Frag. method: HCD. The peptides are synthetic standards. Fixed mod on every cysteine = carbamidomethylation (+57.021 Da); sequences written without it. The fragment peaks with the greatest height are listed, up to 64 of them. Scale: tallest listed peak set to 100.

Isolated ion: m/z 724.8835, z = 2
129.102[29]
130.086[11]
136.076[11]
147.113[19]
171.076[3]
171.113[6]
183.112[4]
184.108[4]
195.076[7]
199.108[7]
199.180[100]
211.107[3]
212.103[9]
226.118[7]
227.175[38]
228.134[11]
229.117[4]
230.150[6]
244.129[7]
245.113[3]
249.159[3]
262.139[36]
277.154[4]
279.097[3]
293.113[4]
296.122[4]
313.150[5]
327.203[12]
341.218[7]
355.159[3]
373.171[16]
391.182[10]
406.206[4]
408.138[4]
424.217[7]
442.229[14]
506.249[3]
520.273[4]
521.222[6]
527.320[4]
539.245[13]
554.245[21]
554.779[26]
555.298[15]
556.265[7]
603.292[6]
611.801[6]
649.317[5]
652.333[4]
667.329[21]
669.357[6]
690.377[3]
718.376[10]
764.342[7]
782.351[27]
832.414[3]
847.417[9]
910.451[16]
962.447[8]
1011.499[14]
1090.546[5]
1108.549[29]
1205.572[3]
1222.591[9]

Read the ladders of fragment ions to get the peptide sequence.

Precursor m/z = 724.8835, charge = 2+, neutral mass = 1447.752 Da.

Here is the y series, read from the C-terminus and starting from water plus a proton (19.018):
y1 147.113: +128.095 = K
y2 262.139: +115.026 = D
y3 391.182: +129.043 = E
y4 554.245: +163.063 = Y
y5 667.329: +113.084 = L/I
y6 782.351: +115.022 = D
y7 910.451: +128.100 = K
y8 1011.499: +101.048 = T
y9 1108.549: +97.050 = P
y10 1222.591: +114.042 = N
Going from the last y ion to the whole peptide (MH+): 226.17 = perhaps L/I + L/I

b-ion ladder, read starting at the N-terminus, from a single proton (1.007):
b2 227.175: +226.168 = perhaps L/I + L/I
b3 341.218: +114.043 = N

Reading, N- to C-terminus: <226.168>NPTKDLYEDK (unresolved stretches are given as masses). L = Leu or Ile.

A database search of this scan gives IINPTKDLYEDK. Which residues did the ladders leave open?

II weighs 226.168, for the gap of 226.168.
Its calculated mass is 1447.756 Da, and the precursor gives 1447.752.

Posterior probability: 0.99
Ion assignments: y(1)-H2O = 129.102, y(1)-NH3 = 130.086, immonium Y = 136.076, y(1) = 147.113, internal PT-CO = 171.113, internal NP-CO = 184.108, internal PT = 199.108, a(2) = 199.180, internal NP = 212.103, b(2) = 227.175, internal IN = 228.134, internal DL = 229.117, internal TK = 230.150, y(2)-H2O = 244.129, y(2)-NH3 = 245.113, internal LY-CO = 249.159, y(2) = 262.139, internal LY = 277.154, internal YE = 293.113, internal NPT = 313.150, internal PTK = 327.203, b(3) = 341.218, y(3)-H2O = 373.171, y(3) = 391.182, internal YED = 408.138, internal PTKD = 442.229, y(8)^2 = 506.249, internal KDLY = 520.273, internal DLYE = 521.222, y(4) = 554.245, y(9)^2 = 554.779, y(10)-NH3^2 = 603.292, y(10)^2 = 611.801, y(5)-H2O = 649.317, y(5) = 667.329, internal PTKDLY = 718.376, y(6)-H2O = 764.342, y(6) = 782.351, y(7) = 910.451, y(8) = 1011.499, y(9)-H2O = 1090.546, y(9) = 1108.549, y(10)-NH3 = 1205.572, y(10) = 1222.591